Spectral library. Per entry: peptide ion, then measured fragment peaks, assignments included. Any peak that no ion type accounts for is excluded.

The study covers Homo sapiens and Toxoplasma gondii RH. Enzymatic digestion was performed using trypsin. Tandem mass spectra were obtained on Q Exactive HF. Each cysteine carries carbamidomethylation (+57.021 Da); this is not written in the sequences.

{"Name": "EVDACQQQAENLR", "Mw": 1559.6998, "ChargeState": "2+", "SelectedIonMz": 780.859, "productMz": [201.124, 326.135, 344.145, 397.173, 402.247, 531.291, 565.256, 602.326, 713.362, 730.385, 841.421, 858.447, 969.479, 986.503, 1129.506, 1146.534, 1200.540, 1217.570, 1315.567, 1332.599], "intensity": [5, 10, 3, 6, 10, 13, 3, 32, 12, 43, 21, 65, 36, 81, 19, 100, 5, 49, 9, 74], "ann": ["a2", "b3-H2O", "b3", "b4-H2O", "y3", "y4", "y9-NH3^2", "y5", "y6-NH3", "y6", "y7-NH3", "y7", "y8-NH3", "y8", "y9-NH3", "y9", "y10-NH3", "y10", "y11-NH3", "y11"]}
Confidence: very strong, 99%

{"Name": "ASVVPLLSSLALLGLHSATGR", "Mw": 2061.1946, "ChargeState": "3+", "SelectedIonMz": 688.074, "productMz": [183.150, 211.144, 240.135, 258.145, 324.229, 359.191, 411.263, 491.257, 628.318, 741.397, 798.420, 853.501, 911.503, 987.556, 1024.591, 1095.633, 1208.703, 1295.735, 1382.778, 1495.848], "intensity": [8, 10, 20, 7, 6, 4, 6, 8, 19, 14, 100, 10, 86, 90, 70, 98, 33, 56, 84, 38], "ann": ["internal PL-CO", "internal PL", "b3-H2O", "b3", "internal PLL", "internal SSLA", "internal PLLS", "y5", "y6", "y7", "y8", "y17^2", "y9", "y20-NH3^2", "y10", "y11", "y12", "y13", "y14", "y15"]}
Confidence: very strong, 99%

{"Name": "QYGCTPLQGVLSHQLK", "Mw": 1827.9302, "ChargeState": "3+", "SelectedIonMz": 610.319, "productMz": [264.135, 275.103, 339.203, 466.238, 496.289, 496.779, 525.318, 592.219, 612.346, 660.890, 725.431, 802.356, 824.499, 881.522, 987.431, 992.556, 1009.580, 1122.662, 1219.712], "intensity": [3, 6, 6, 7, 8, 9, 11, 23, 31, 9, 39, 18, 13, 100, 19, 66, 21, 24, 30], "ann": ["a2", "b2-NH3", "internal PLQ", "internal LSHQ", "y9-H2O^2", "y9-NH3^2", "y4", "b5-H2O", "y5", "y12^2", "y6", "b7-H2O", "y7", "y8", "b9-H2O", "y9-NH3", "y9", "y10", "y11"]}
Confidence: very strong, 99%